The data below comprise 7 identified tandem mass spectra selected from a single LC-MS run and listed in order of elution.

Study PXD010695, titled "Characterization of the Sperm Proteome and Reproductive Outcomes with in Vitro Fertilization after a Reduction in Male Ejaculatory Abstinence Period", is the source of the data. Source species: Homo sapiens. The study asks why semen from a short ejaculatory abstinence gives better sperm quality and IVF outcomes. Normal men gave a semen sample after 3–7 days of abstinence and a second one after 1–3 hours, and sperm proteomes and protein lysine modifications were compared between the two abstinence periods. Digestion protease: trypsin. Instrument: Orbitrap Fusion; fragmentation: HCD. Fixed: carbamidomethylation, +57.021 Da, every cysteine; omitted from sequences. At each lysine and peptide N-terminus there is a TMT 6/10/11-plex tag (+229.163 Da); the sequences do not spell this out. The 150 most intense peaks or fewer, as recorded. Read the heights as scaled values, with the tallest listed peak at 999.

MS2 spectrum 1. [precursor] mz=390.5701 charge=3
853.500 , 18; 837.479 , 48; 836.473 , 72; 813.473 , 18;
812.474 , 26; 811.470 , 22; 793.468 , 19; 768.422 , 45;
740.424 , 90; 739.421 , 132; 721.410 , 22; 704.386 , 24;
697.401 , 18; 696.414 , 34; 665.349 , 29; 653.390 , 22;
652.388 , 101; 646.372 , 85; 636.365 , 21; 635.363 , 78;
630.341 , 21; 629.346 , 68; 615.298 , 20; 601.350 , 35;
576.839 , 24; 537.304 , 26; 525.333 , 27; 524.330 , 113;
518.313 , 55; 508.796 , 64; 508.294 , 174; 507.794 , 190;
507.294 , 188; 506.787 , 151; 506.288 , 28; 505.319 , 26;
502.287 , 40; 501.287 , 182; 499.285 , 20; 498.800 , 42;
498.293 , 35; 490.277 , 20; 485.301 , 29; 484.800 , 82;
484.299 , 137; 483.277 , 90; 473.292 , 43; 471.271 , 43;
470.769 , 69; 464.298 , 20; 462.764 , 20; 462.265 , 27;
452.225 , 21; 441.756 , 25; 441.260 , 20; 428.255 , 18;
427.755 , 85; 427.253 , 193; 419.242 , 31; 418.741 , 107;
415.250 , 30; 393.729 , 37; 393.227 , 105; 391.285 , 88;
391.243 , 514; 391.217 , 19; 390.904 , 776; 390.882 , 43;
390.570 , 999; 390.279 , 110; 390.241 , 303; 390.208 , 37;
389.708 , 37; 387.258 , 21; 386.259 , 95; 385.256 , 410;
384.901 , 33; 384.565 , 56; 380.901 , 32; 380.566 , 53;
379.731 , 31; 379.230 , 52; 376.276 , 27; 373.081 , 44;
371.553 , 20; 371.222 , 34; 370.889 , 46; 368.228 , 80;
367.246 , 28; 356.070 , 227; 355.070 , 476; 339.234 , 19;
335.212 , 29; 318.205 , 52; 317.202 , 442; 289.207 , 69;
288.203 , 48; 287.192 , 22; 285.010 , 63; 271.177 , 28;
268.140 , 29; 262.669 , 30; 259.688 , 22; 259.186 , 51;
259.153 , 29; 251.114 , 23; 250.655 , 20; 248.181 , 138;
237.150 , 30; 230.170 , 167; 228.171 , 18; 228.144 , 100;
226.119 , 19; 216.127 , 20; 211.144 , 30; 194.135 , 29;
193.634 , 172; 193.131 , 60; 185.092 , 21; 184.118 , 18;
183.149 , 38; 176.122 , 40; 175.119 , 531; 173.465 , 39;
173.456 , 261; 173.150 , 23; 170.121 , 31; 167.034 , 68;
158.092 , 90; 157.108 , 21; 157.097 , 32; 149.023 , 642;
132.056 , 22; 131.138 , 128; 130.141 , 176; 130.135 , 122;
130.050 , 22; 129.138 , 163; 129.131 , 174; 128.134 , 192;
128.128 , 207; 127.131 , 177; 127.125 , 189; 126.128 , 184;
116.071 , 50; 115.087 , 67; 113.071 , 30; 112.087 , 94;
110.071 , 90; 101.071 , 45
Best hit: SPSQRPLR (0.99)
Mass error: +0.4 ppm
Bonds covered: 6 of 7
Neutral mass: 1168.688 Da
Annotated peaks: 101.071 imm(Q), 112.087 imm(R-17), 126.128 reporter ion, 127.125 reporter ion, 127.131 reporter ion, 128.128 reporter ion, 128.134 reporter ion, 129.131 reporter ion, 129.138 reporter ion, 130.135 reporter ion, 130.141 reporter ion, 131.138 reporter ion, 157.097 PS-28 internal, 157.108 y1-18, 158.092 y1-17, 175.119 y1, 176.122 y1 M+1, 183.149 PL-28 internal, 185.092 PS internal, 193.131 y3^2, 211.144 PL internal, 230.170 intact tag, 262.669 y4-17^2, 288.203 y2, 289.207 a1, 317.202 b1, 318.205 b1 M+1, 335.212 y5^2, 367.246 y3-18, 368.228 y3-17, 384.565 parent-18^3, 384.901 parent-18^3 M+1, 385.256 y3, 386.259 y3 M+1, 390.570 parent^3, 390.904 parent^3 M+1, 391.243 parent^3 M+2, 393.227 b5^2, 393.729 b5^2 M+1, 418.741 y7-17^2, 419.242 y7-17^2 M+1, 427.253 y7^2, 427.755 y7^2 M+1, 428.255 y7^2 M+2, 441.756 b6^2, 473.292 a3, 483.277 b3-18, 498.293 b7^2, 498.800 b7^2 M+1, 501.287 b3, 502.287 b3 M+1, 524.330 y4-17, 525.333 y4-17 M+1, 601.350 a4, 629.346 b4, 652.388 y5-17, 653.390 y5-17 M+1, 739.421 y6-17, 740.424 y6-17 M+1, 768.422 b5-17, 836.473 y7-17, 837.479 y7-17 M+1, 853.500 y7

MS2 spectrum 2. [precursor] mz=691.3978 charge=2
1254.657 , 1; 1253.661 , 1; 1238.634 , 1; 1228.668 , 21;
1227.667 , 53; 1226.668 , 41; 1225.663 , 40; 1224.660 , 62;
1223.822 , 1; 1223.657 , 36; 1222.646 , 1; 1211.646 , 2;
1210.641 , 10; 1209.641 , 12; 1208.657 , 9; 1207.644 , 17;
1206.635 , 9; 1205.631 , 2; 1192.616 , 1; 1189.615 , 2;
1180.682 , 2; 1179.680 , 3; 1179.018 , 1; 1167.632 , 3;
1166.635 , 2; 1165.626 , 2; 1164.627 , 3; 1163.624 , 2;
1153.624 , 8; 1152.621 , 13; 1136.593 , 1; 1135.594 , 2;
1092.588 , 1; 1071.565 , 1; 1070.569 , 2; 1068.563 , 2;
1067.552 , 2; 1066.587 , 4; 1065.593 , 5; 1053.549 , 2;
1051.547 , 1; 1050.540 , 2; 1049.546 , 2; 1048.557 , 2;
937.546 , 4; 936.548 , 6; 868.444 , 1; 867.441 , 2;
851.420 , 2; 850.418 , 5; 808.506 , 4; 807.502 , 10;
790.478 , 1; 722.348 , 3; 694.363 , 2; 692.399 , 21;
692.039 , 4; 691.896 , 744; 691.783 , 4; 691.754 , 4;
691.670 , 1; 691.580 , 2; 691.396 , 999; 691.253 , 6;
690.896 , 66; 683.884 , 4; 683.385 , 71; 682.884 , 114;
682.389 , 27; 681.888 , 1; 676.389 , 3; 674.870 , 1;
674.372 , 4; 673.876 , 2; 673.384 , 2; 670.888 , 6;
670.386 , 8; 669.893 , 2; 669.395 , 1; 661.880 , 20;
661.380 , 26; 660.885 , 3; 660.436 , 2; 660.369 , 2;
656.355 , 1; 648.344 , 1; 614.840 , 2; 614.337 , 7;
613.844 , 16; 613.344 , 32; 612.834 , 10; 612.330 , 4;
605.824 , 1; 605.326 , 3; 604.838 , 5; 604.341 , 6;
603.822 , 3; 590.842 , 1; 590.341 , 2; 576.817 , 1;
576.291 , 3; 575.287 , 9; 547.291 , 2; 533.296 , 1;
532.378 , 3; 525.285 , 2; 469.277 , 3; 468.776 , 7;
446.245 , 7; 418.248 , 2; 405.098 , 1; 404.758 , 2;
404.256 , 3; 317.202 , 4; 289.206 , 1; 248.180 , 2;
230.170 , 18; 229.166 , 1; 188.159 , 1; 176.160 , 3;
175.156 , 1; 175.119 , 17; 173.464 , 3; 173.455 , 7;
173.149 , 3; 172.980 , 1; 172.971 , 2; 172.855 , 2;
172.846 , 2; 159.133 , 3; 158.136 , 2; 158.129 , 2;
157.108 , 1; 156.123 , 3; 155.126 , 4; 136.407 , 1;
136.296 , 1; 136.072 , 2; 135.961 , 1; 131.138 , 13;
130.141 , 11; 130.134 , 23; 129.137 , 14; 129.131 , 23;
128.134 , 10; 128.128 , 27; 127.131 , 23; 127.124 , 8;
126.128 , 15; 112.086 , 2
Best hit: SEEFQKR (0.99)
Mass error: +3.1 ppm
Bonds covered: 6 of 6
Neutral mass: 1380.781 Da
Annotated peaks: 112.086 imm(R-17), 126.128 reporter ion, 127.124 reporter ion, 127.131 reporter ion, 128.128 reporter ion, 128.134 reporter ion, 129.131 reporter ion, 129.137 reporter ion, 130.134 reporter ion, 130.141 reporter ion, 131.138 reporter ion, 157.108 y1-18, 175.119 y1, 230.170 intact tag, 289.206 a1, 317.202 b1, 404.256 y4^2, 404.758 y4^2 M+1, 418.248 a2, 446.245 b2, 468.776 y5^2, 469.277 y5^2 M+1, 532.378 y2, 533.296 y6^2, 547.291 a3, 575.287 b3, 576.291 b3 M+1, 604.341 b6^2, 604.838 b6^2 M+1, 660.436 y3, 682.389 parent-18^2, 682.884 parent-17^2, 683.385 parent-17^2 M+1, 683.884 parent-17^2 M+2, 691.396 parent^2, 694.363 a4, 722.348 b4, 790.478 y4-17, 807.502 y4, 808.506 y4 M+1, 850.418 b5, 851.420 b5 M+1, 936.548 y5, 937.546 y5 M+1, 1048.557 y6-17, 1065.593 y6

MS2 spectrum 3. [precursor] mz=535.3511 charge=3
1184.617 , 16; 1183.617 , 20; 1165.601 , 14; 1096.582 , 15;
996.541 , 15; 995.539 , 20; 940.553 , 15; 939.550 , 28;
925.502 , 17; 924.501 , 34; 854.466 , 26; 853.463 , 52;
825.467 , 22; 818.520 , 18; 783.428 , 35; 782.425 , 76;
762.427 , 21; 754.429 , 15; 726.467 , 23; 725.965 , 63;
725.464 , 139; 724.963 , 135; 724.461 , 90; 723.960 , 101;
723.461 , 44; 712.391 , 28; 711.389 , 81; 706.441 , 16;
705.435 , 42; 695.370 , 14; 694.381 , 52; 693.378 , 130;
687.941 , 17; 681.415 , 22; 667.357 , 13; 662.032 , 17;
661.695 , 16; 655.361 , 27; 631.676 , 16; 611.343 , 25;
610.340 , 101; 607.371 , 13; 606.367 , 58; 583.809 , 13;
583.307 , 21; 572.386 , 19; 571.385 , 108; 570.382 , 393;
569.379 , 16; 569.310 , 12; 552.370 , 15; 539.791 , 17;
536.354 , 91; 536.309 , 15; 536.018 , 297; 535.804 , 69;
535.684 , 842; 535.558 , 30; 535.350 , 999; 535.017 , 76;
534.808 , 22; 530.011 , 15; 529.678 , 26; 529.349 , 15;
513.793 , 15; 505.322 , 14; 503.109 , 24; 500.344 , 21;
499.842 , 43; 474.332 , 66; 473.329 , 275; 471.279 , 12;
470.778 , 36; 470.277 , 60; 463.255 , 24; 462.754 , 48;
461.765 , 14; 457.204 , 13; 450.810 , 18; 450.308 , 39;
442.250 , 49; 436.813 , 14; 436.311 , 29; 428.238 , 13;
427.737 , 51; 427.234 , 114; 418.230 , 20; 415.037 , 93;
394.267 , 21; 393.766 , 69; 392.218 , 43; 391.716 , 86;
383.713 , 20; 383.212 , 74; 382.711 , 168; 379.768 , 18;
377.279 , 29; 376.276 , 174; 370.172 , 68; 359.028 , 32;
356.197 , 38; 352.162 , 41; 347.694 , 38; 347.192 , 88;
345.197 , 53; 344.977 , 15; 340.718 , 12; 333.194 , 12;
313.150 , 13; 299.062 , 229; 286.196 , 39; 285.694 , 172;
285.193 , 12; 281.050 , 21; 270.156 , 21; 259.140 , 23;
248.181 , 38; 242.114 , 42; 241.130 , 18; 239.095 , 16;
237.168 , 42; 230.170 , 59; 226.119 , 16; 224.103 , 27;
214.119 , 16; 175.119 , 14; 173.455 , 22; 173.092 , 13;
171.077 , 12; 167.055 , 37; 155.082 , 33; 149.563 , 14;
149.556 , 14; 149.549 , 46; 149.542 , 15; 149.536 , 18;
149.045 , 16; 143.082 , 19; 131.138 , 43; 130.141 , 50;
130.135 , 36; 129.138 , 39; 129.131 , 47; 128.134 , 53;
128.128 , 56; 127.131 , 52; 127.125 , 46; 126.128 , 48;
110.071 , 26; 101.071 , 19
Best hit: KAQIVTEK (0.90)
Mass error: +2.3 ppm
Bonds covered: 5 of 7
Neutral mass: 1603.031 Da
Annotated peaks: 101.071 imm(Q), 126.128 reporter ion, 127.125 reporter ion, 127.131 reporter ion, 128.128 reporter ion, 128.134 reporter ion, 129.131 reporter ion, 129.138 reporter ion, 130.135 reporter ion, 130.141 reporter ion, 131.138 reporter ion, 230.170 intact tag, 376.276 y1, 377.279 y1 M+1, 393.766 b3^2, 394.267 b3^2 M+1, 450.308 b4^2, 450.810 b4^2 M+1, 499.842 b5^2, 500.344 b5^2 M+1, 505.322 y2, 529.349 parent-18^3, 529.678 parent-17^3, 530.011 parent-17^3 M+1, 535.350 parent^3, 535.684 parent^3 M+1, 536.018 parent^3 M+2, 536.354 parent^3 M+3, 606.367 y3, 607.371 y3 M+1, 705.435 y4, 706.441 y4 M+1, 818.520 y5

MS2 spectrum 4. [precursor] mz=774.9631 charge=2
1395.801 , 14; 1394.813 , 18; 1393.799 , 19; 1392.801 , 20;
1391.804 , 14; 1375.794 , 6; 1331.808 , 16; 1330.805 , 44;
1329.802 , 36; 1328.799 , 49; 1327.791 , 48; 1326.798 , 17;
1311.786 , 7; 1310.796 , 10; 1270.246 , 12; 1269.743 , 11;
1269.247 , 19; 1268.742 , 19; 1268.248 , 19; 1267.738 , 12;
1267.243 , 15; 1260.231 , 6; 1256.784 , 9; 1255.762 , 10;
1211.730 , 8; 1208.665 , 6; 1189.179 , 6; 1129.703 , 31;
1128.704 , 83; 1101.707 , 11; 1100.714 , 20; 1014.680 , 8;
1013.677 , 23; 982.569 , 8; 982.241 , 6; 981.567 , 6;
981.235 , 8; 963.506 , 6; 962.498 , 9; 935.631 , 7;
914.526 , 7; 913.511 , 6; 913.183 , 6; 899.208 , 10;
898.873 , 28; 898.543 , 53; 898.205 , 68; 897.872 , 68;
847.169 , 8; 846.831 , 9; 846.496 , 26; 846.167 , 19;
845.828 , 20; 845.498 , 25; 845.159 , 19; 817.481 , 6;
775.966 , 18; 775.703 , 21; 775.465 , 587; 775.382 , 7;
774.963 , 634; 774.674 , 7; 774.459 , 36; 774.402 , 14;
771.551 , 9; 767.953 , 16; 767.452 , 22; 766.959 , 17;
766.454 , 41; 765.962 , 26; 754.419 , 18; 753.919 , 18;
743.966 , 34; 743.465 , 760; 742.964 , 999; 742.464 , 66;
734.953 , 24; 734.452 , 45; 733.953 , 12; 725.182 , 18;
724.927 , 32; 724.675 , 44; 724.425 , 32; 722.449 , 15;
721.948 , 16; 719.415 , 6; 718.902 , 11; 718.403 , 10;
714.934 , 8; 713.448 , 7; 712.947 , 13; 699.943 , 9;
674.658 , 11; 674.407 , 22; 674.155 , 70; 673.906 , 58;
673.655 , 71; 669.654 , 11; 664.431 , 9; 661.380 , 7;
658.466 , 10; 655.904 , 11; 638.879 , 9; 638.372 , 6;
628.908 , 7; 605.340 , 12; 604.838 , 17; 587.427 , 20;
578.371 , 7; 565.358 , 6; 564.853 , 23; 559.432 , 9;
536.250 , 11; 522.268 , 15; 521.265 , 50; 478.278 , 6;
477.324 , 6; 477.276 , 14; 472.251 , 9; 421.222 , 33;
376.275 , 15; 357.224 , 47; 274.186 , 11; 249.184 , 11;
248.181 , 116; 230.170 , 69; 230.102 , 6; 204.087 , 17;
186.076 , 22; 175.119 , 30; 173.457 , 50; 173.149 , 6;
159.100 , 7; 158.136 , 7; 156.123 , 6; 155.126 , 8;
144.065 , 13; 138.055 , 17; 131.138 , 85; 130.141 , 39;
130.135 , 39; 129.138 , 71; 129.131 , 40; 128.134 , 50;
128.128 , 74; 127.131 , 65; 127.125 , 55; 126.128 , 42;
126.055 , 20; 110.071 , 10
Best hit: KAILEDM(ox)VR (0.90)
Mass error: +0.4 ppm
Bonds covered: 7 of 8
Neutral mass: 1547.912 Da
Annotated peaks: 126.128 reporter ion, 127.125 reporter ion, 127.131 reporter ion, 128.128 reporter ion, 128.134 reporter ion, 129.131 reporter ion, 129.138 reporter ion, 130.135 reporter ion, 130.141 reporter ion, 131.138 reporter ion, 175.119 y1, 230.170 intact tag, 274.186 y2, 357.224 y3-64, 421.222 y3, 472.251 y4-64, 536.250 y4, 559.432 a1, 564.853 b6^2, 565.358 b6^2 M+1, 587.427 b1, 638.372 b7^2, 638.879 b7^2 M+1, 658.466 b2, 742.964 parent-64^2, 743.465 parent-64^2 M+1, 743.966 parent-64^2 M+2, 765.962 parent-18^2, 766.454 parent-17^2, 766.959 parent-17^2 M+1, 771.551 b3, 774.963 parent^2, 775.465 parent^2 M+1, 775.966 parent^2 M+2, 962.498 y8, 963.506 y8 M+1, 1013.677 b5, 1014.680 b5 M+1, 1100.714 a6, 1128.704 b6, 1129.703 b6 M+1

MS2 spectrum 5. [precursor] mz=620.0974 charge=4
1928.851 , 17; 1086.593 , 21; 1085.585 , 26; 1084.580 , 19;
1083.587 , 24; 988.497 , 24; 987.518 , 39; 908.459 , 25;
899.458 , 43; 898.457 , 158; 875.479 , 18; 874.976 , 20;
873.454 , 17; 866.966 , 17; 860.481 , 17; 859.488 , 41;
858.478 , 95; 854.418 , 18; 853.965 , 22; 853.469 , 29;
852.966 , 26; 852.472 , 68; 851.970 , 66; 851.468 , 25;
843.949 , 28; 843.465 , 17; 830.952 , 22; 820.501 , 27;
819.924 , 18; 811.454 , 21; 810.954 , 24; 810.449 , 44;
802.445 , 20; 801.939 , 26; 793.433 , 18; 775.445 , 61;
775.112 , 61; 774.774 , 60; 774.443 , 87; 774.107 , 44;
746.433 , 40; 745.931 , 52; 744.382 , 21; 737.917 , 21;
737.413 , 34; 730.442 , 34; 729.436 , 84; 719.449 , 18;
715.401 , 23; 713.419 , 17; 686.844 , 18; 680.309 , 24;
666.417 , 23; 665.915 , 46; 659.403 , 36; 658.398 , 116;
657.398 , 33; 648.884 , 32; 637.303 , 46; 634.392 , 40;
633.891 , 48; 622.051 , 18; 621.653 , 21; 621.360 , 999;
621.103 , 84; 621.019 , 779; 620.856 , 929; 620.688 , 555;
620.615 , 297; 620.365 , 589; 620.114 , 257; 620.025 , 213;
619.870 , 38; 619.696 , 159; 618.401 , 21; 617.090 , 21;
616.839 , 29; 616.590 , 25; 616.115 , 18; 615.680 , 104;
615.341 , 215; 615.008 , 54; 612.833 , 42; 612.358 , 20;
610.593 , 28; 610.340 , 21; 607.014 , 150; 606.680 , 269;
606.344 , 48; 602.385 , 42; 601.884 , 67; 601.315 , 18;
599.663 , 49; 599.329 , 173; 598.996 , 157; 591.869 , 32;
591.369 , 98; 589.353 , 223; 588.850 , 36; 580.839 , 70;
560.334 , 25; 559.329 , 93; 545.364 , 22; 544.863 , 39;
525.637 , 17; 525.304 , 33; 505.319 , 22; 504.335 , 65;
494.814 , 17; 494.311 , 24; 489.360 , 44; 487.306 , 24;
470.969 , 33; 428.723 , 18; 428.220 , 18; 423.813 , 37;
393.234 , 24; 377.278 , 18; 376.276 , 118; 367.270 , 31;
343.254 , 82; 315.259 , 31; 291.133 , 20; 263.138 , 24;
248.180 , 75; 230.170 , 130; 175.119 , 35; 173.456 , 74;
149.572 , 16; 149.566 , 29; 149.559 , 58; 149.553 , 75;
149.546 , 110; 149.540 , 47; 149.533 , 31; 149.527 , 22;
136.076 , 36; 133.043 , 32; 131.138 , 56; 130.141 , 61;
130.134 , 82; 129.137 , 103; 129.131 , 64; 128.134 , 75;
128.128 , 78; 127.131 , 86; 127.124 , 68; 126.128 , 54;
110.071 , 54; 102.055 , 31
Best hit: LTDVAEECQNNQLKK (0.99)
Mass error: +1.6 ppm
Bonds covered: 12 of 14
Neutral mass: 2476.360 Da
Annotated peaks: 102.055 imm(E), 126.128 reporter ion, 127.124 reporter ion, 127.131 reporter ion, 128.128 reporter ion, 128.134 reporter ion, 129.131 reporter ion, 129.137 reporter ion, 130.134 reporter ion, 130.141 reporter ion, 131.138 reporter ion, 133.043 imm(C(cam)), 230.170 intact tag, 315.259 a1, 343.254 b1, 367.270 y2^2, 376.276 y1, 377.278 y1 M+1, 423.813 y3^2, 544.863 y5^2, 545.364 y5^2 M+1, 559.329 b3, 560.334 b3 M+1, 601.884 y6^2, 602.385 y6^2 M+1, 657.398 y7-17^2, 658.398 b4, 659.403 b4 M+1, 665.915 y7^2, 666.417 y7^2 M+1, 729.436 b5, 730.442 b5 M+1, 737.413 y8-17^2, 737.917 y8-17^2 M+1, 745.931 y8^2, 746.433 y8^2 M+1, 801.939 y9-17^2, 802.445 y9-17^2 M+1, 810.449 y9^2, 810.954 y9^2 M+1, 811.454 y9^2 M+2, 858.478 b6, 859.488 b6 M+1, 874.976 y10^2, 875.479 y10^2 M+1, 987.518 b7

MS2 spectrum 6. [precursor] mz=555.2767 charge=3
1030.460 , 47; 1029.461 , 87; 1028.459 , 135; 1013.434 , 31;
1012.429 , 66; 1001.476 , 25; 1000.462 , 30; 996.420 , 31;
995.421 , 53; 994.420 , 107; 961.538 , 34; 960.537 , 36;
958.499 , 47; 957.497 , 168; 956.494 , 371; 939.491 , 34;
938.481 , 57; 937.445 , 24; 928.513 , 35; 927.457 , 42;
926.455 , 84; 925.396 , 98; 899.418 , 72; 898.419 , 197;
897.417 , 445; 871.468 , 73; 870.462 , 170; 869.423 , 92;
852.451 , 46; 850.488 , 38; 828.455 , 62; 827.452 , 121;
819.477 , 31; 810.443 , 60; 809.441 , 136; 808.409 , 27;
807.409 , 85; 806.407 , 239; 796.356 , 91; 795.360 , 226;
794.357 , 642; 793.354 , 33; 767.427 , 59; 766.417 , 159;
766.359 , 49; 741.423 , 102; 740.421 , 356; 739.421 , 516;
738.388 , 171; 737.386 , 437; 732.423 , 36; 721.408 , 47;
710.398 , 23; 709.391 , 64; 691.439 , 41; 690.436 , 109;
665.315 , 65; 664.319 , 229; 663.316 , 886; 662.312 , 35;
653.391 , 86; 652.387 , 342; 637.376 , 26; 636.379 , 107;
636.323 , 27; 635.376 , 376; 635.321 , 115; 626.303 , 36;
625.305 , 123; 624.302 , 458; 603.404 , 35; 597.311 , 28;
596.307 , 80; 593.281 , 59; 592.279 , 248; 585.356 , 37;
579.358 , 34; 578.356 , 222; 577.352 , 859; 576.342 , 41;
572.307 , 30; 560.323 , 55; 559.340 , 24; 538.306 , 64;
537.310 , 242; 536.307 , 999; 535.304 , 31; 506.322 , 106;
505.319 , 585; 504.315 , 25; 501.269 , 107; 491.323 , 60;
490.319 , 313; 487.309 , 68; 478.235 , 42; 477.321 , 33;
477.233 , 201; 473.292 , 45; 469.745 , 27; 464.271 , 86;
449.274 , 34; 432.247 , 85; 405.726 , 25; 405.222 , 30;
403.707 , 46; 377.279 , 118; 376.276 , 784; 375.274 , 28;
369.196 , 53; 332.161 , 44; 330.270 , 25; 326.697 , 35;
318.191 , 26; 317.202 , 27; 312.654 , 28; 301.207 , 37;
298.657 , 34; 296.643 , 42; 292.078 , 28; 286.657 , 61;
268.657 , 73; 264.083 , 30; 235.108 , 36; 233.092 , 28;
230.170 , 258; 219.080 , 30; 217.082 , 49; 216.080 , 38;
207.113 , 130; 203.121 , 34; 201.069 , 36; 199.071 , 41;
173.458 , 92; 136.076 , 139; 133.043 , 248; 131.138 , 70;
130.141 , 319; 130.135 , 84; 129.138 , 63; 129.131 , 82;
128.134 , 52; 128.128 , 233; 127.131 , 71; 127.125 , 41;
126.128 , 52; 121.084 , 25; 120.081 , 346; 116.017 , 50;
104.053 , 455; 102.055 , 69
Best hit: AMCAMMSFEK (0.99)
Mass error: +4.5 ppm
Bonds covered: 9 of 9
Neutral mass: 1662.808 Da
Annotated peaks: 102.055 imm(E), 104.053 imm(M), 120.081 imm(F), 121.084 imm(F) M+1, 126.128 reporter ion, 127.125 reporter ion, 127.131 reporter ion, 128.128 reporter ion, 128.134 reporter ion, 129.131 reporter ion, 129.138 reporter ion, 130.135 reporter ion, 130.141 reporter ion, 131.138 reporter ion, 133.043 imm(C(cam)), 230.170 intact tag, 301.207 b1, 326.697 y3^2, 376.276 y1, 377.279 y1 M+1, 432.247 b2, 487.309 y2-18, 505.319 y2, 506.322 y2 M+1, 592.279 b3, 593.281 b3 M+1, 635.321 a4, 636.323 a4 M+1, 652.387 y3, 653.391 y3 M+1, 663.316 b4, 664.319 b4 M+1, 721.408 y4-18, 739.421 y4, 740.421 y4 M+1, 741.423 y4 M+2, 766.359 a5, 794.357 b5, 795.360 b5 M+1, 796.356 b5 M+2, 852.451 y5-18, 870.462 y5, 871.468 y5 M+1, 925.396 b6, 994.420 b7-18, 995.421 b7-18 M+1, 996.420 b7-18 M+2, 1012.429 b7, 1013.434 b7 M+1

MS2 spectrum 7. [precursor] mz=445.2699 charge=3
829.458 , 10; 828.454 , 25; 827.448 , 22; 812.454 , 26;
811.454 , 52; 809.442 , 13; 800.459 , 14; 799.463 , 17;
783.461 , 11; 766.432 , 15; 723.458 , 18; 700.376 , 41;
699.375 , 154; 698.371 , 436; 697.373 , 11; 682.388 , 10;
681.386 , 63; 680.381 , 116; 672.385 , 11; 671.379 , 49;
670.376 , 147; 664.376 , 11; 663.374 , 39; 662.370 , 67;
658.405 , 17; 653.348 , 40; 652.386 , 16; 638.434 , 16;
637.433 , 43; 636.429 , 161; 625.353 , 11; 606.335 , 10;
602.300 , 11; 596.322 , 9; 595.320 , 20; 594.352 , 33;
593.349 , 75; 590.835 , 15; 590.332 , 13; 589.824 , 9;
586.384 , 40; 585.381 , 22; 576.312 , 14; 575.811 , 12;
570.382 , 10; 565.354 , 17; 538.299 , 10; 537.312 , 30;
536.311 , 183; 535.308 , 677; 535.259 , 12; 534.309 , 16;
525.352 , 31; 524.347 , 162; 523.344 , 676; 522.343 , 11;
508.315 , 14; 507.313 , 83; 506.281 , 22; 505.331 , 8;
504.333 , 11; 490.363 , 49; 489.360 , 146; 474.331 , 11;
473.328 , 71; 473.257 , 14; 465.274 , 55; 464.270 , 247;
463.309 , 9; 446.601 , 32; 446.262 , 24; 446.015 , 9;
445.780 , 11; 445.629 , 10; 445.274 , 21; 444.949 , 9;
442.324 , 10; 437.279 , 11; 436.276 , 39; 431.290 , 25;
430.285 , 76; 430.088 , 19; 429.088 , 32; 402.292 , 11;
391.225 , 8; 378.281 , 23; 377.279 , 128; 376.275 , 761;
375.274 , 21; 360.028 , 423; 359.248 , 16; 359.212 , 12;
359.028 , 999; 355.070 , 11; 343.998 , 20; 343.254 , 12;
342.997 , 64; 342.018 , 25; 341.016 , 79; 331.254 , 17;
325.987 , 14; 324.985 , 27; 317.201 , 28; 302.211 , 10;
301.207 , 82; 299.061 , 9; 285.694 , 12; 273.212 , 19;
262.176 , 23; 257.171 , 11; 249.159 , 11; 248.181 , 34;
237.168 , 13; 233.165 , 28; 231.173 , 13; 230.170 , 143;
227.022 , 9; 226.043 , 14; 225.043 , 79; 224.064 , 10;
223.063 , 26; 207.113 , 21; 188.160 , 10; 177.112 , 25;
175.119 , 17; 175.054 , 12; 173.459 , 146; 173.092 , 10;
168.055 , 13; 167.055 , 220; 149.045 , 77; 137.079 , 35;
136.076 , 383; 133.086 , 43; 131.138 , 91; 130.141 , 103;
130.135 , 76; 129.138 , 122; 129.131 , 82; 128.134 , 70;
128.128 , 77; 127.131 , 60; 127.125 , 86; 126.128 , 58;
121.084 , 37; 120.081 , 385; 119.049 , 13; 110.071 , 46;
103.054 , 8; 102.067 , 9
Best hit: AYAYLFK (0.95)
Mass error: +2.3 ppm
Bonds covered: 6 of 6
Neutral mass: 1332.788 Da
Annotated peaks: 120.081 imm(F), 121.084 imm(F) M+1, 126.128 reporter ion, 127.125 reporter ion, 127.131 reporter ion, 128.128 reporter ion, 128.134 reporter ion, 129.131 reporter ion, 129.138 reporter ion, 130.135 reporter ion, 130.141 reporter ion, 131.138 reporter ion, 136.076 imm(Y), 137.079 imm(Y) M+1, 230.170 intact tag, 231.173 intact tag M+1, 262.176 y2^2, 273.212 a1, 301.207 b1, 302.211 b1 M+1, 359.248 y1-17, 376.275 y1, 377.279 y1 M+1, 378.281 y1 M+2, 436.276 a2, 437.279 a2 M+1, 464.270 b2, 465.274 b2 M+1, 505.331 y2-18, 507.313 a3, 508.315 a3 M+1, 523.344 y2, 524.347 y2 M+1, 525.352 y2 M+2, 535.308 b3, 536.311 b3 M+1, 537.312 b3 M+2, 636.429 y3, 637.433 y3 M+1, 638.434 y3 M+2, 670.376 a4, 671.379 a4 M+1, 672.385 a4 M+2, 698.371 b4, 699.375 b4 M+1, 700.376 b4 M+2, 783.461 a5, 811.454 b5, 812.454 b5 M+1